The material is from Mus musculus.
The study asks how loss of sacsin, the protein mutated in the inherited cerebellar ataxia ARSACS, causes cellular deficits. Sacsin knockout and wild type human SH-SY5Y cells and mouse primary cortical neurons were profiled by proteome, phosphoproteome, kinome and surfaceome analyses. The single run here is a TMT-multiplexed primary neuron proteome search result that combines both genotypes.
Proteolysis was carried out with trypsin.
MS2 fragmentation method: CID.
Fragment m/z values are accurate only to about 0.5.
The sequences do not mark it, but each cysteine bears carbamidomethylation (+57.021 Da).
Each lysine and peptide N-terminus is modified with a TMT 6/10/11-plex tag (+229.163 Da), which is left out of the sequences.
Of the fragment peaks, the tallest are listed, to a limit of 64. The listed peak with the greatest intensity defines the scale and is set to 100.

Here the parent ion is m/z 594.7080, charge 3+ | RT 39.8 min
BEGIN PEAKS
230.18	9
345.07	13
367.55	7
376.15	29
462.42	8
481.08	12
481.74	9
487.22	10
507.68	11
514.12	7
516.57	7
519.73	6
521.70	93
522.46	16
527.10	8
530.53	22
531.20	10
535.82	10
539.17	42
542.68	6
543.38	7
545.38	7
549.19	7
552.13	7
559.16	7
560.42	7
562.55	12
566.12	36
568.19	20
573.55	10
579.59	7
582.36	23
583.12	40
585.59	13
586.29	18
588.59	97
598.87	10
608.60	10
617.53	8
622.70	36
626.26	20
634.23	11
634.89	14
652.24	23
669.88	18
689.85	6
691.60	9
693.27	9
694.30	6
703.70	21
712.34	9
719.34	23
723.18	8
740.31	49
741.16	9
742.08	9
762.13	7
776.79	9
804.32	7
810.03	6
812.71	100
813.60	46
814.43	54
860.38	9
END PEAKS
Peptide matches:
#1 DVSGPKPGPLK: 99%
Modifications: only the fixed ones | Formula: C73[13C]12H143N16[15N]3O21 | Calculated monoisotopic mass: 1781.1020 Da | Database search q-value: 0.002 | Organism: Mus musculus | Measured neutral mass: 1781.102 Da | Stretches of unproven order: G4-P5, P7-G8, P9-L10
Fragment ions: 345.07: b(1), 376.15: y(1), 521.70: b(6)^2, 531.20: b(3), 549.19: y(6)^2, 586.29: y(3), 588.59: parent-H2O^3, 598.87: b(8)^2, 626.26: y(8)^2 or y(4)-NH3, 669.88: y(9)^2, 719.34: y(10)^2, 740.31: y(5), 741.16: y(5) 13C